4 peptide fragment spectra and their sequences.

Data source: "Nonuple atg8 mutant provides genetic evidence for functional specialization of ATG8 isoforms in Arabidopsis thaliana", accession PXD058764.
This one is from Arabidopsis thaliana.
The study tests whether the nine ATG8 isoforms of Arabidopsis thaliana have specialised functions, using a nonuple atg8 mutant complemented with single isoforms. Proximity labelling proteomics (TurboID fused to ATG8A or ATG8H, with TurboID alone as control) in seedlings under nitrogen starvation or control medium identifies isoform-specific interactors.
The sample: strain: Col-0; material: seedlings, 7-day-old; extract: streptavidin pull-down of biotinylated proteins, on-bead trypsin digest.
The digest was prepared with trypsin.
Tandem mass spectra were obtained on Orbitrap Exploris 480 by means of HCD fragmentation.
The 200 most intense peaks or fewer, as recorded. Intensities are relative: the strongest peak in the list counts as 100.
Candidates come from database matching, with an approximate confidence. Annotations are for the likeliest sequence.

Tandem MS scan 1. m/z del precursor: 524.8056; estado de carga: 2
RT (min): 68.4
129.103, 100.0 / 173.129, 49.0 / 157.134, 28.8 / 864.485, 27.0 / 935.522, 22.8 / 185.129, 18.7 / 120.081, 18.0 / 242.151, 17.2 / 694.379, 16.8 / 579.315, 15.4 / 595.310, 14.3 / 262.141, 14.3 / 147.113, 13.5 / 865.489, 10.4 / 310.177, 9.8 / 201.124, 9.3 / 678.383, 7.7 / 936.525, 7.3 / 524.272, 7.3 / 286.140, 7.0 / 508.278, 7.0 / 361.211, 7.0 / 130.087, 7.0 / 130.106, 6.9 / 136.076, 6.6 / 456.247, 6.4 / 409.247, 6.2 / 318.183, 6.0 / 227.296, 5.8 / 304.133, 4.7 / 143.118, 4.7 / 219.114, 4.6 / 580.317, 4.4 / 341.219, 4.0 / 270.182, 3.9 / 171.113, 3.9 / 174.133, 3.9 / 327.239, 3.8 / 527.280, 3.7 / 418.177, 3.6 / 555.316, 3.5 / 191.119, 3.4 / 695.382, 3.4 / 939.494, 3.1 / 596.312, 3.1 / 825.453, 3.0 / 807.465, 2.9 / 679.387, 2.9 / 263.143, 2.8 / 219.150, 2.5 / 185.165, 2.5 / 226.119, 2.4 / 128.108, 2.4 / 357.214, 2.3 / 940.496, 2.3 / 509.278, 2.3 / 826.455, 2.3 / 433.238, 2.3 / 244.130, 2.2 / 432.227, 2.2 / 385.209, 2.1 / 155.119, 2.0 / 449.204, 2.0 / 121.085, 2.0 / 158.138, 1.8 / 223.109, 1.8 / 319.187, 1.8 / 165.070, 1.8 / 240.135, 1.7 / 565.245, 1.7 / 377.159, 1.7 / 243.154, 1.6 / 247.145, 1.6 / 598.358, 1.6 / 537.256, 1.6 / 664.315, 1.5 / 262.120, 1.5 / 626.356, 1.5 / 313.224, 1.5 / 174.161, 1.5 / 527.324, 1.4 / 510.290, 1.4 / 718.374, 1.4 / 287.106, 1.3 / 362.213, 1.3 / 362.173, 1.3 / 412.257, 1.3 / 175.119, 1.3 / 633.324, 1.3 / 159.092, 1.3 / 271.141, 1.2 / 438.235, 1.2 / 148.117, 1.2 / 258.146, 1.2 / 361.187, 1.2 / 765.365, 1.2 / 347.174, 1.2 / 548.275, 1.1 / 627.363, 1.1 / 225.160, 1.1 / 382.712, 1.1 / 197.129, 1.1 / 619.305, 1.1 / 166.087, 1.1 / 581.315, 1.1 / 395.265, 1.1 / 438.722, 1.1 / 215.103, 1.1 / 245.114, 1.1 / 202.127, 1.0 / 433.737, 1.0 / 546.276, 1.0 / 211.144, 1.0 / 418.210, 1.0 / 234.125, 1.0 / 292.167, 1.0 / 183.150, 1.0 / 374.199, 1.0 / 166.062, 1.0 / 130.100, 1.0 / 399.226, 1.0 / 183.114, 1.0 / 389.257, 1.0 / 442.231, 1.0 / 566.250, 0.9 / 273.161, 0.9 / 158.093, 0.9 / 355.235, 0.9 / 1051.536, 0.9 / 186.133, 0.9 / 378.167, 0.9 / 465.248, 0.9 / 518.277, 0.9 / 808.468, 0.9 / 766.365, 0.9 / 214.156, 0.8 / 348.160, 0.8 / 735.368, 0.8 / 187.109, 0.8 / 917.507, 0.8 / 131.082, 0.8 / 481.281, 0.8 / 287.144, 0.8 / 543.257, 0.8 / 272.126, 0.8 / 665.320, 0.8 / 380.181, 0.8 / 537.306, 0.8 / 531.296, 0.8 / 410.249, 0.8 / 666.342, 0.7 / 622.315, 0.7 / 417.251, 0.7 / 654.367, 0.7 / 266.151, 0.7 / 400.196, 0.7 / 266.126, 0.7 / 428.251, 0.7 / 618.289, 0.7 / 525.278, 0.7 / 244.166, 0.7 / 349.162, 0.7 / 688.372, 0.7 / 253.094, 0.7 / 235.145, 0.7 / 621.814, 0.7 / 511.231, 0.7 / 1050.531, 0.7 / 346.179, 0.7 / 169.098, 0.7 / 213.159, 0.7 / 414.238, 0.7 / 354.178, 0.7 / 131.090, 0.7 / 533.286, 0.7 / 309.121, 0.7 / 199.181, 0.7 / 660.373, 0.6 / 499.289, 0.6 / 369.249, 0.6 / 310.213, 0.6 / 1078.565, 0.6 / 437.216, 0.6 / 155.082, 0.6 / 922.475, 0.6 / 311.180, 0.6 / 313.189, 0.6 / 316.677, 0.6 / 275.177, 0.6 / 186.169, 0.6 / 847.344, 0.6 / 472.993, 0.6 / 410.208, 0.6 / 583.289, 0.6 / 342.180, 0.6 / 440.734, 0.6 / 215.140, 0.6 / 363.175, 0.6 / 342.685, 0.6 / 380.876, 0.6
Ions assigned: 147.113 (y1+ +K) | 310.177 (y2+ +Y) | 409.247 (y3+ +V) | 595.310 (y5+ +AD) | 694.379 (y6+ +V) | 807.465 (y7+ +L) | 864.485 (y8+ +G) | 935.522 (y9+ +A) | 185.129 (b2+ +IA) | 242.151 (b3+ +G) | 355.235 (b4+ +L) | 129.103 (y1-H2O+) | 130.087 (y1-NH3+) | 292.167 (y2-H2O+) | 917.507 (y9-H2O+) | 157.134 (a2+) | 214.156 (a3+) | 327.239 (a4+) | 270.182 (internal GLV) | 286.140 (internal VAD) | 341.219 (internal AGLV) | 378.167 (internal DVY) | 385.209 (internal VADV) | 399.226 (internal LVAD) | 449.204 (internal ADVY) | 136.076 (imm(Y)) | 130.106 (y1-H2O+ isotope) | 148.117 (y1+ isotope) | 158.138 (a2+ isotope) | 186.133 (b2+ isotope) | 243.154 (b3+ isotope) | 287.144 (internal VAD isotope) | 311.180 (y2+ isotope) | 410.249 (y3+ isotope) | 596.312 (y5+ isotope) | 695.382 (y6+ isotope) | 808.468 (y7+ isotope) | 865.489 (y8+ isotope) | 936.525 (y9+ isotope)
Proposed peptides:
1. IAGLVADVYK (prob. 99%)
Intensity explained: 51%

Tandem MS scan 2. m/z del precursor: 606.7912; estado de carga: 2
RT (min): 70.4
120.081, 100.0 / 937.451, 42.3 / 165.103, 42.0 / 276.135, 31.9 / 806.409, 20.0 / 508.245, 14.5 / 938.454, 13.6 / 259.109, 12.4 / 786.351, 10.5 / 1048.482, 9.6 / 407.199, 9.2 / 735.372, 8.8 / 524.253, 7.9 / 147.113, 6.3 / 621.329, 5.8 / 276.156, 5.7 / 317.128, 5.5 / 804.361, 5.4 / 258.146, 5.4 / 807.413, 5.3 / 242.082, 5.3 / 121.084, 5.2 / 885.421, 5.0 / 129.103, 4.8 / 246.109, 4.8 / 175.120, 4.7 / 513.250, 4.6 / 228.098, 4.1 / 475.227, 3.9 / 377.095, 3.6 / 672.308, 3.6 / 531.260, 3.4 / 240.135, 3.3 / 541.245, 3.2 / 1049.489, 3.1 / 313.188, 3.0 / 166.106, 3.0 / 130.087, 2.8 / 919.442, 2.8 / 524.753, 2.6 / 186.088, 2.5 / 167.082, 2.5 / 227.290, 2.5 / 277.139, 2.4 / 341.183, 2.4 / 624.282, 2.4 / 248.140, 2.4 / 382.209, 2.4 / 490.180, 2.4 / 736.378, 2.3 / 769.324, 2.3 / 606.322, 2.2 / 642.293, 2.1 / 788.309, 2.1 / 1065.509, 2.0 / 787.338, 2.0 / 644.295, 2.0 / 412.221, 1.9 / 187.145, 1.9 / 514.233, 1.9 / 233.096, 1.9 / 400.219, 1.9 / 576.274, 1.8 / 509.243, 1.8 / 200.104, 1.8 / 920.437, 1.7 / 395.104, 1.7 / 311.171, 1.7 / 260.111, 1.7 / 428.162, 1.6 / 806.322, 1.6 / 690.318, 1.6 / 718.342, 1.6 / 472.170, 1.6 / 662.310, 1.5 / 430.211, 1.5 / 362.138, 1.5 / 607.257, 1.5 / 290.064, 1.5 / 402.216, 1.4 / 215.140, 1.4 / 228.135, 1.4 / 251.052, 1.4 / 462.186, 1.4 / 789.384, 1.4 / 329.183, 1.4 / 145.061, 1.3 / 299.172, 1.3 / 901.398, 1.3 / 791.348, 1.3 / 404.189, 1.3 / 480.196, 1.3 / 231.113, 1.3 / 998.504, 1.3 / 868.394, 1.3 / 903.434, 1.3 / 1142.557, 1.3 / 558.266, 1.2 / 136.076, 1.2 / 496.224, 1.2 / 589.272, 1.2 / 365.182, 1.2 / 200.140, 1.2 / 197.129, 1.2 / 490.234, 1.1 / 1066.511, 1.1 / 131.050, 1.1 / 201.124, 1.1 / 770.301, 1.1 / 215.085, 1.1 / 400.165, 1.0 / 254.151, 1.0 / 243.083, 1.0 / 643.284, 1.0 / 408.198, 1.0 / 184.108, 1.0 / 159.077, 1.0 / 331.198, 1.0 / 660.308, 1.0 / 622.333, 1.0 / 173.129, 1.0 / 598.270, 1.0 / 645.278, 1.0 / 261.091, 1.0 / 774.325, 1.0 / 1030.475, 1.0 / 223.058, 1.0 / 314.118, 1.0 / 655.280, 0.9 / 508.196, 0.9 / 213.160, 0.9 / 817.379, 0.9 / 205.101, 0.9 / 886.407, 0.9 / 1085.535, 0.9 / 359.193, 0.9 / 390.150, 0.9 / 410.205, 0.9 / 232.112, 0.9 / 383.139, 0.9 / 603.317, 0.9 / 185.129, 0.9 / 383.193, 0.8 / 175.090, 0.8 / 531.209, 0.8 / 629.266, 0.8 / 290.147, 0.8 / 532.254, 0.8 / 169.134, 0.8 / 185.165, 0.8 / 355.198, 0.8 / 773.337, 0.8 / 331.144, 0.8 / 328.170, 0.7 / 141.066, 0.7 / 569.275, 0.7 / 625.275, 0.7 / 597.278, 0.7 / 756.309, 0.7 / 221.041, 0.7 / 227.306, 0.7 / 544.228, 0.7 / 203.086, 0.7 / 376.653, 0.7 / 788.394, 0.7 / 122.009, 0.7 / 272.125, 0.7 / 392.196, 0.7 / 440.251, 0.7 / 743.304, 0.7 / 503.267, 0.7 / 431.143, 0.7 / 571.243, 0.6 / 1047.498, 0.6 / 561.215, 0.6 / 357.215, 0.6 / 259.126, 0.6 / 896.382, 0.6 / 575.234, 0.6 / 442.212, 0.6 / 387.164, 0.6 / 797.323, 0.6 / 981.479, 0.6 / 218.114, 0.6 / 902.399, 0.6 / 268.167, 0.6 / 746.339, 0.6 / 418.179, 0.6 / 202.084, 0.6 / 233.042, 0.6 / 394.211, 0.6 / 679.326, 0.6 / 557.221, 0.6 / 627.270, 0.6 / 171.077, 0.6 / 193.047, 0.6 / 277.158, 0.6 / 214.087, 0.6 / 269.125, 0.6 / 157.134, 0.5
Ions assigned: 147.113 (y1+ +K) | 276.156 (y2+ +E) | 407.199 (y3+ +M) | 508.245 (y4+ +T) | 621.329 (y5+ +L) | 311.171 (y5++) | 735.372 (y6+ +N) | 806.409 (y7+ +A) | 937.451 (y8+ +M) | 1065.509 (y9+ +Q) | 276.135 (b2+ +FQ) | 129.103 (y1-H2O+) | 130.087 (y1-NH3+) | 258.146 (y2-H2O+) | 259.126 (y2-NH3+) | 490.234 (y4-H2O+) | 603.317 (y5-H2O+) | 718.342 (y6-NH3+) | 788.394 (y7-H2O+) | 789.384 (y7-NH3+) | 919.442 (y8-H2O+) | 1047.498 (y9-H2O+) | 1048.482 (y9-NH3+) | 524.253 (y9-H2O++) | 259.109 (b2-NH3+) | 390.150 (b3-NH3+) | 575.234 (b5-NH3+) | 248.140 (a2+) | 175.090 (internal MA-CO) | 186.088 (internal AN) | 187.145 (internal LT-CO) | 197.129 (internal LT-H2O) | 200.140 (internal NL-CO) | 203.086 (internal MA) | 205.101 (internal TM-CO) | 215.085 (internal TM-H2O) | 215.140 (internal LT) | 228.135 (internal NL) | 233.096 (internal TM) | 243.083 (internal ME-H2O) | 261.091 (internal ME) | 299.172 (internal ANL) | 317.128 (internal MAN) | 329.183 (internal NLT) | 331.144 (internal QMA) | 362.138 (internal TME) | 400.219 (internal ANLT) | 430.211 (internal MANL) | 475.227 (internal LTME) | 120.081 (imm(F)) | 121.084 (imm(F) isotope) | 260.111 (b2-NH3+ isotope) | 277.139 (b2+ isotope) | 277.158 (y2+ isotope) | 524.753 (y9-H2O++ isotope) | 622.333 (y5+ isotope) | 736.378 (y6+ isotope) | 807.413 (y7+ isotope) | 938.454 (y8+ isotope) | 1049.489 (y9-NH3+ isotope) | 1066.511 (y9+ isotope)
Proposed peptides:
1. FQMANLTMEK (prob. 99%)
Intensity explained: 61%

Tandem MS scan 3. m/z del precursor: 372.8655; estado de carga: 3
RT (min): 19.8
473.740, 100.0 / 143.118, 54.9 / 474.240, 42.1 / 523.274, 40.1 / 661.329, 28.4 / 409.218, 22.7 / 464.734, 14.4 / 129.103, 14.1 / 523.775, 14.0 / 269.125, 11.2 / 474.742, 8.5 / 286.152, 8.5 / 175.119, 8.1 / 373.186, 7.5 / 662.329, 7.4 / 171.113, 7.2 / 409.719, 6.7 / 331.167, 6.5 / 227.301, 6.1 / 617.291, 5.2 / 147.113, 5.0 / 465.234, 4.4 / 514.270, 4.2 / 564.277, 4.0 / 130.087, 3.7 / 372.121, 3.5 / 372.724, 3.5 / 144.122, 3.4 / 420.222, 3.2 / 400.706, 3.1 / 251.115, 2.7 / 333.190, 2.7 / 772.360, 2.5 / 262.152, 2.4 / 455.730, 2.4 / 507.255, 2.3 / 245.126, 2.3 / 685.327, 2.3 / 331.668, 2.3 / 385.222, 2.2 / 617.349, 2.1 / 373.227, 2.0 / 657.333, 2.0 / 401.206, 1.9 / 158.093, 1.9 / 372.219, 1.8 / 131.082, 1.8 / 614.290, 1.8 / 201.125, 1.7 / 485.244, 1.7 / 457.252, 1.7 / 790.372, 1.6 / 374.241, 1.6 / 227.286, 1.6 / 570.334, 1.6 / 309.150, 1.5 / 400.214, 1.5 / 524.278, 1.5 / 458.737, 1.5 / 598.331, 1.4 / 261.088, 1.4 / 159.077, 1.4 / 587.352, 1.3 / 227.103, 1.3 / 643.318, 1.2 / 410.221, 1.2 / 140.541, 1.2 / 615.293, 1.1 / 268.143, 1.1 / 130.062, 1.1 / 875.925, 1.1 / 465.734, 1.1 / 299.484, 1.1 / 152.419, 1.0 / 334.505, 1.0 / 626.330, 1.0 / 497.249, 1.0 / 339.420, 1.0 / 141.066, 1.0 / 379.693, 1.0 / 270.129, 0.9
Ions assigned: 175.119 (y1+ +R) | 262.152 (y2+ +S) | 333.190 (y3+ +A) | 420.222 (y4+ +S) | 507.255 (y5+ +S) | 564.277 (y6+ +G) | 661.329 (y7+ +P) | 331.167 (y7++) | 409.218 (y8++ +R) | 473.740 (y9++ +E) | 523.274 (y10++ +V) | 171.113 (b2+ +AV) | 158.093 (y1-NH3+) | 245.126 (y2-NH3+) | 643.318 (y7-H2O+) | 400.214 (y8-H2O++) | 400.706 (y8-NH3++) | 464.734 (y9-H2O++) | 514.270 (y10-H2O++) | 143.118 (a2+) | 131.082 (internal SA-CO) | 141.066 (internal SA-H2O) | 159.077 (internal SA) | 268.143 (internal ER-H2O) | 286.152 (internal ER) | 385.222 (internal VER) | 144.122 (a2+ isotope) | 331.668 (y7++ isotope) | 401.206 (y8-NH3++ isotope) | 409.719 (y8++ isotope) | 410.221 (y8++ 2nd isotope) | 465.234 (y9-H2O++ isotope) | 465.734 (y9-H2O++ 2nd isotope) | 474.240 (y9++ isotope) | 474.742 (y9++ 2nd isotope) | 523.775 (y10++ isotope) | 524.278 (y10++ 2nd isotope) | 662.329 (y7+ isotope)
Proposed peptides:
1. AVERPGSSASR (prob. 90%)
Intensity explained: 79%

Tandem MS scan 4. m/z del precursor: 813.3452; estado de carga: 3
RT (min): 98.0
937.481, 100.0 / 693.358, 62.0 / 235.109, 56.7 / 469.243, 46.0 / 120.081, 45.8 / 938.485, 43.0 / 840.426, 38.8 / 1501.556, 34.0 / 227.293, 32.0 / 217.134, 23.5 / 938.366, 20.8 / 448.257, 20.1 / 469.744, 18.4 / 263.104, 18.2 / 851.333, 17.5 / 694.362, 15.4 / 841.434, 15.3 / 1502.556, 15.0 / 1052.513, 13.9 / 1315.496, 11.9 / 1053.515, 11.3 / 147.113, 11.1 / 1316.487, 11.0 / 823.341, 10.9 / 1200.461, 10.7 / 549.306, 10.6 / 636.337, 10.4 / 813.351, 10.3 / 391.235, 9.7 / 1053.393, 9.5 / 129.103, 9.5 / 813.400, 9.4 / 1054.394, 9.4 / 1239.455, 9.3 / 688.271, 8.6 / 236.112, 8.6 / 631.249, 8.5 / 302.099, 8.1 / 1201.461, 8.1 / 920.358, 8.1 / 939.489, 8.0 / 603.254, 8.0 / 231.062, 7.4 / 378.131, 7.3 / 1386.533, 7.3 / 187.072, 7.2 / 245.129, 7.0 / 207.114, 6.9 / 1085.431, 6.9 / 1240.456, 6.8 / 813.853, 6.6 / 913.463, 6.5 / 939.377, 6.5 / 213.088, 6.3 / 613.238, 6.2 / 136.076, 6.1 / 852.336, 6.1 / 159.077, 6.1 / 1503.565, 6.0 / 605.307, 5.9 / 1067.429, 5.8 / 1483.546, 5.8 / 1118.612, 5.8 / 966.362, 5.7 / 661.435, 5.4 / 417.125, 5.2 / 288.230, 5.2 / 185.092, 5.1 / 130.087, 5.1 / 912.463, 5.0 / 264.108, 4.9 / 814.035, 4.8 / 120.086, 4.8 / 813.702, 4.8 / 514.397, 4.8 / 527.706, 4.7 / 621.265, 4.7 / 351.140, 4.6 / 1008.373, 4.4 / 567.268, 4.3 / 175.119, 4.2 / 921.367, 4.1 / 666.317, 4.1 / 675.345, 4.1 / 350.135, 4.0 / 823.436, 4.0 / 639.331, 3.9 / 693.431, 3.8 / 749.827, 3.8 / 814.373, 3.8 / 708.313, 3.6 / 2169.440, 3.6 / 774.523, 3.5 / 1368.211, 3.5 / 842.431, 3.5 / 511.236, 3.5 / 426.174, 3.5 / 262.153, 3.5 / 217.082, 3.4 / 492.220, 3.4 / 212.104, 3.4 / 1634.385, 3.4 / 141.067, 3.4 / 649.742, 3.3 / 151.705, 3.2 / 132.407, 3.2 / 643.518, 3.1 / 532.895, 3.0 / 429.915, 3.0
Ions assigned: 147.113 (y1+ +K) | 391.235 (y3+ +PF) | 448.257 (y4+ +G) | 549.306 (y5+ +T) | 636.337 (y6+ +S) | 693.358 (y7+ +G) | 840.426 (y8+ +F) | 937.481 (y9+ +P) | 469.243 (y9++) | 1052.513 (y10+ +D) | 263.104 (b2+ +DF) | 350.135 (b3+ +S) | 631.249 (b6+ +GSH) | 688.271 (b7+ +G) | 851.333 (b8+ +Y) | 426.174 (b8++) | 938.366 (b9+ +S) | 1085.431 (b10+ +F) | 1200.461 (b11+ +D) | 1315.496 (b12+ +D) | 1386.533 (b13+ +A) | 1501.556 (b14+ +D) | 129.103 (y1-H2O+) | 130.087 (y1-NH3+) | 675.345 (y7-H2O+) | 613.238 (b6-H2O+) | 920.358 (b9-H2O+) | 1067.429 (b10-H2O+) | 1483.546 (b14-H2O+) | 235.109 (a2+) | 603.254 (a6+) | 823.341 (a8+) | 813.351 (precursor+++) | 141.067 (internal TG-H2O) | 159.077 (internal TG) | 185.092 (internal DP-CO) | 187.072 (internal DA) | 213.088 (internal DP) | 217.134 (internal PF-CO) | 231.062 (internal DD) | 245.129 (internal PF) | 302.099 (internal DDA) | 378.131 (internal FDD) | 417.125 (internal DDAD) | 120.081 (imm(F)) | 136.076 (imm(Y)) | 236.112 (a2+ isotope) | 264.108 (b2+ isotope) | 469.744 (y9++ isotope) | 694.362 (y7+ isotope) | 841.434 (y8+ isotope) | 842.431 (y8+ 2nd isotope) | 852.336 (b8+ isotope) | 921.367 (b9-H2O+ isotope) | 938.485 (y9+ isotope) | 939.377 (b9+ isotope) | 939.489 (y9+ 2nd isotope) | 1053.515 (y10+ isotope) | 1201.461 (b11+ isotope) | 1502.556 (b14+ isotope) | 1503.565 (b14+ 2nd isotope)
Proposed peptides:
1. DFSGSHGYSFDDADPFGSTGPFK (prob. 99%)
Intensity explained: 78%